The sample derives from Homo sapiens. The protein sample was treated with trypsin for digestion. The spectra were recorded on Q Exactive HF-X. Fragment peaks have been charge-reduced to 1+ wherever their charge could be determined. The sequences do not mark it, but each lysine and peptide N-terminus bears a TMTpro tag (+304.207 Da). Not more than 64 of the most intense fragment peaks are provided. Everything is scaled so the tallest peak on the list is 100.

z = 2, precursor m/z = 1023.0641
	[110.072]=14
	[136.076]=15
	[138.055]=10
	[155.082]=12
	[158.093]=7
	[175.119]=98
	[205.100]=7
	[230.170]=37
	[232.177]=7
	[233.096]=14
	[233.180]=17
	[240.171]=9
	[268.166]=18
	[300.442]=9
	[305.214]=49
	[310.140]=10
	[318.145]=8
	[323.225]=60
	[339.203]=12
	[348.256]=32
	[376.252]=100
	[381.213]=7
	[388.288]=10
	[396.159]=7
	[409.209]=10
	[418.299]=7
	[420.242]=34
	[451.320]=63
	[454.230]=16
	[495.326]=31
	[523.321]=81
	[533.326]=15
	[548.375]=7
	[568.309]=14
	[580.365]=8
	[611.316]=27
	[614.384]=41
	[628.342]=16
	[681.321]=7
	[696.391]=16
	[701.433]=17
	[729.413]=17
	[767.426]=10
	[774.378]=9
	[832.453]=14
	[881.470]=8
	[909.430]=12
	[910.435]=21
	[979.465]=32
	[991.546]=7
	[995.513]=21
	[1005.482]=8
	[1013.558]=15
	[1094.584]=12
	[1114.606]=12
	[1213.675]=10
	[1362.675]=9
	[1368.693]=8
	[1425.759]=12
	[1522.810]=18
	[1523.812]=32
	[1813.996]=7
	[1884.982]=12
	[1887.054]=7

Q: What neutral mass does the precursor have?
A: First m/z − 1.00728, then × 2: 2044.114 Da.

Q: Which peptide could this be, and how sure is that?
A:
  AFPPDVTGNLDYK (confidence 99%)

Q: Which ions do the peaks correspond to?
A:
451.320	y(1)+
614.384	y(2)+
729.413	y(3)+
1013.558	y(6)+
1114.606	y(7)+
1213.675	y(8)+
1425.759	y(10)+
1522.810	y(11)+
376.252	b(1)+
523.321	b(2)+
832.453	b(5)+
348.256	a(1)+
495.326	a(2)+
310.140	PPD internal
409.209	PPDV internal
136.076	immonium Y
305.214	cleaved tag
1523.812	y(11)+ M+1

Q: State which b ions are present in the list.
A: b1, b2 and b5.

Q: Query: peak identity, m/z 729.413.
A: The ion observed at m/z 729.413 is y(3)+. It represents the last 3 residues (DYK), charge 1+.